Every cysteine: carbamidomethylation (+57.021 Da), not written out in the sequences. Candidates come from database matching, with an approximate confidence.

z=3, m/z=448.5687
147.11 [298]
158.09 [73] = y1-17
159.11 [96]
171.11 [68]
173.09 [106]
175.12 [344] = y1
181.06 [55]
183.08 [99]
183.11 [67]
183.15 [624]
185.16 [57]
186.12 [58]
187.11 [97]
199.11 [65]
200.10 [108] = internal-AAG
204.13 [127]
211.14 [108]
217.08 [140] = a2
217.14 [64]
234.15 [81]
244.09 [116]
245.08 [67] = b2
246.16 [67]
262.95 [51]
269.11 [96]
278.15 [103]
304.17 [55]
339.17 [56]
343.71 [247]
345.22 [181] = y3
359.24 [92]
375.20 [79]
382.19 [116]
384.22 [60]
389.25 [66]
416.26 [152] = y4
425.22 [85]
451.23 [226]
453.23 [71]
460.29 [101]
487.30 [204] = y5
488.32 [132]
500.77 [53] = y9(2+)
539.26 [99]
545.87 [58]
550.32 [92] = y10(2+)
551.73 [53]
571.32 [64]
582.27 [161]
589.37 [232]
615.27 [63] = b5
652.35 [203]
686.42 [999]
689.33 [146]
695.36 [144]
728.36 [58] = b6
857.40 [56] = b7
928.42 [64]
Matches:
* DEVRDLEAAGIR - 99%
Modifications: none | Error: +0.1 ppm | Intensity explained: 21% | Cleavages seen: 8 of 11 | Protein: 5-methyltetrahydropteroyltriglutamate--homocysteine methyltransferase (metE, Q1LEK0) | Location: 590-601 | Taxon: Cupriavidus metallidurans | Order not fixed by the main ion series: D1-E2, R4-D5, G10-I11

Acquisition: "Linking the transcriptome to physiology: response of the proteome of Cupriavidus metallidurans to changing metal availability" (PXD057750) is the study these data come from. The sample comes from Cupriavidus metallidurans CH34. Conditions of this sample: medium: Tris-buffered mineral salt medium with sodium gluconate. The digestion used trypsin. Fragmentation was carried out by HCD, with Orbitrap Exploris 480 as the instrument.